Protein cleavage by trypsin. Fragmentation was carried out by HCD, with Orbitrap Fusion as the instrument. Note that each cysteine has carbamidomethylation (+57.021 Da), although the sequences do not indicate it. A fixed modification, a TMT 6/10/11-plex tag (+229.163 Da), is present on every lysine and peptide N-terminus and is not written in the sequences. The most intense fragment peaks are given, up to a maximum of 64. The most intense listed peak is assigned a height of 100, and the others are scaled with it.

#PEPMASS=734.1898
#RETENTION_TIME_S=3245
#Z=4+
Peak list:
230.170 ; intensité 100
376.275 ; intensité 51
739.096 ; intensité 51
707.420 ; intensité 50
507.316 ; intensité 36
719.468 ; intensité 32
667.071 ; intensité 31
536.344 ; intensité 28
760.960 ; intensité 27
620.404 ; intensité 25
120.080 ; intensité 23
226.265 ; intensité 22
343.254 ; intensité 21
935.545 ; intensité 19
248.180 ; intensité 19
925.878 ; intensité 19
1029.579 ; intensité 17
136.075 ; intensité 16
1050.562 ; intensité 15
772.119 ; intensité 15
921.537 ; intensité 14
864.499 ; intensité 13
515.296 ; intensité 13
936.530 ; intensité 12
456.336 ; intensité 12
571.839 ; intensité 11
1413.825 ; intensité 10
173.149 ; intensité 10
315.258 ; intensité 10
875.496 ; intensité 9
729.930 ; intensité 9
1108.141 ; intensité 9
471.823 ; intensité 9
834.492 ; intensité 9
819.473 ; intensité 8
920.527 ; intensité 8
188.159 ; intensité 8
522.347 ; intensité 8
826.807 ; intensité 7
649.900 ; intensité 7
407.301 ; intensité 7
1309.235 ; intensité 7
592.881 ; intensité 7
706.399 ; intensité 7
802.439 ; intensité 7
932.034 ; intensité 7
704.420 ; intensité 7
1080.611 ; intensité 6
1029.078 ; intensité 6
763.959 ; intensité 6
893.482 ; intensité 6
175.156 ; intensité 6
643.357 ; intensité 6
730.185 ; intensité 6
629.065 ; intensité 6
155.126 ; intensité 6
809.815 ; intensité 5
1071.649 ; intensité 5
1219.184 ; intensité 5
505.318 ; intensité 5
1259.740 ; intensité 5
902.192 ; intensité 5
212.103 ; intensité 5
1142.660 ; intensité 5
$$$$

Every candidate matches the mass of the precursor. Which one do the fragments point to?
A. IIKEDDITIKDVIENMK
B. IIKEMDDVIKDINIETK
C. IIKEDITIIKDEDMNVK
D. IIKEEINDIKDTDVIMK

IIKEEINDIKDTDVIMK, listed as D.

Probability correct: 0.99
Peak assignments: {"230.170": "whole tag", "315.258": "a1", "343.254": "b1", "376.275": "y1", "407.301": "b3²⁺", "456.336": "b2", "471.823": "b4²⁺", "507.316": "y2", "536.344": "b5²⁺", "592.881": "b6²⁺", "620.404": "y3", "649.900": "b7²⁺", "667.071": "b11³⁺", "704.420": "y8²⁺", "707.420": "b8²⁺", "719.468": "y4", "729.930": "precursor-NH3⁴⁺", "730.185": "precursor-NH3⁴⁺ 13C", "739.096": "b13³⁺", "760.960": "y9²⁺", "763.959": "b9²⁺", "772.119": "b14³⁺", "809.815": "b15³⁺", "826.807": "y15³⁺", "834.492": "y5", "864.499": "y16³⁺", "875.496": "y11²⁺", "932.034": "y12²⁺", "935.545": "y6", "1050.562": "y7", "1108.141": "b13²⁺", "1413.825": "b8"}